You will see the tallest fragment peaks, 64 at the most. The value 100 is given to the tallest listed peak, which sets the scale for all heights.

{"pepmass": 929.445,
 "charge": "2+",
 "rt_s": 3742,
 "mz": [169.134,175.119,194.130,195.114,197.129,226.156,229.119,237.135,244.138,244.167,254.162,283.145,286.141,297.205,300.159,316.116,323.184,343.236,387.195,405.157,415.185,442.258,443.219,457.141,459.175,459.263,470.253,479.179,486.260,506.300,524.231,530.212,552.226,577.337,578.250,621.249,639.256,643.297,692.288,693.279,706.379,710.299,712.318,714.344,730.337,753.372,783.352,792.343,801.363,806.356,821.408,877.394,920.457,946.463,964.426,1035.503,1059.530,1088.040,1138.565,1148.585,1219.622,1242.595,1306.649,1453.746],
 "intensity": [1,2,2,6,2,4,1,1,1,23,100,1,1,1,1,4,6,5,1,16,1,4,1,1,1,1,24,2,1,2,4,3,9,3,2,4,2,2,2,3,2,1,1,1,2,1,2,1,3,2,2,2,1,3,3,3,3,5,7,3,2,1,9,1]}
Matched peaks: y2 = 244.167 | y3 = 343.236 | y4 = 506.300 | y5 = 577.337 | y6 = 706.379 | y7 = 821.408 | y9 = 1035.503 | y10 = 1148.585 | y11 = 1219.622 | y12 = 1306.649 | b2 = 254.162 | b3 = 405.157 | b4 = 552.226 | b5 = 639.256 | b6 = 710.299 | y2-H2O = 226.156 | b2-NH3 = 237.135 | b5-H2O = 621.249 | b6-H2O = 692.288 | b7-NH3 = 806.356 | a4 = 524.231 | int(VP-CO) = 169.134 | int(VP) = 197.129 | int(LD) = 229.119 | int(ALD) = 300.159 | int(DEA) = 316.116 | int(VDEA) = 415.185 | int(C(+47.98)FSA) = 457.141 | int(DVDE) = 459.175 | int(DEAY) = 479.179
Candidates: {"RPC(+47.98)FSALDVDEAYVPK": 0.90}
Molecular formula: C81H124N20O28S
Backbone bonds with an ion: 12 of 15
From protein: Albumin (ALB, A0A6J2DJK1)
Residues: 509-524
Organism: Zalophus californianus
Precursor neutral mass: 1856.875 Da
Residues the ladder does not order: R1-P2, D8-V9, P15-K16

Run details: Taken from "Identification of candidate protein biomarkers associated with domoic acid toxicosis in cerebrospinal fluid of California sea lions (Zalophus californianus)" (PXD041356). Species sampled: Zalophus californianus. Recorded for this sample: material: cerebrospinal fluid; setting: stranded animals in rehabilitation, collected post-mortem. Digestion enzyme: trypsin. Analysis was carried out on Orbitrap Fusion Lumos.